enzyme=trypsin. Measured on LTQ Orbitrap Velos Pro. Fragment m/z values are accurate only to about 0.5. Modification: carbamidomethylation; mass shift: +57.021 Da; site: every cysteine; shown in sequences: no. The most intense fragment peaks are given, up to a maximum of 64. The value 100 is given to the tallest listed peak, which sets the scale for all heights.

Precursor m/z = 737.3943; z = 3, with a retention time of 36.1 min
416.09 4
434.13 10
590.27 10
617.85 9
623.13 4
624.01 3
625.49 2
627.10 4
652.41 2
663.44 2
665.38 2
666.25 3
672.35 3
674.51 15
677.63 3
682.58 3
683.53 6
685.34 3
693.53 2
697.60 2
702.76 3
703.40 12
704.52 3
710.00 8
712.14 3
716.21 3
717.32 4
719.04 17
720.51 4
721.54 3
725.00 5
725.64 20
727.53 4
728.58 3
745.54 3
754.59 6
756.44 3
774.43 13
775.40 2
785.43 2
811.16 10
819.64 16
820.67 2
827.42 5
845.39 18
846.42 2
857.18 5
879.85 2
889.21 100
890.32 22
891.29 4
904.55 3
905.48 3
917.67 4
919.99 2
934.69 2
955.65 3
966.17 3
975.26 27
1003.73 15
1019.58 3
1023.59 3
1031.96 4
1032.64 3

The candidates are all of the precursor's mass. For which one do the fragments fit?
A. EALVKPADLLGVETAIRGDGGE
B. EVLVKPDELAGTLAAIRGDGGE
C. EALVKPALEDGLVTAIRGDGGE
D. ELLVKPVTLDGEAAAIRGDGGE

Candidate B. Matches among the b and y ions: 13 for A, 18 for B, 12 for C and 16 for D.

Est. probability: 99%
Annotation: 434.13 = y5; 590.27 = y6; 617.85 = b12-18^2 or y19-18^3; 674.51 = b13-18^2; 685.34 = y7-18; 703.40 = y7; 704.52 = y7 isotope; 719.04 = b14^2; 774.43 = y8; 775.40 = y8 isotope; 811.16 = b16^2; 827.42 = y9-18; 845.39 = y9; 846.42 = y9 isotope; 889.21 = b17^2; 975.26 = b19^2; 1003.73 = b20^2; 1023.59 = b9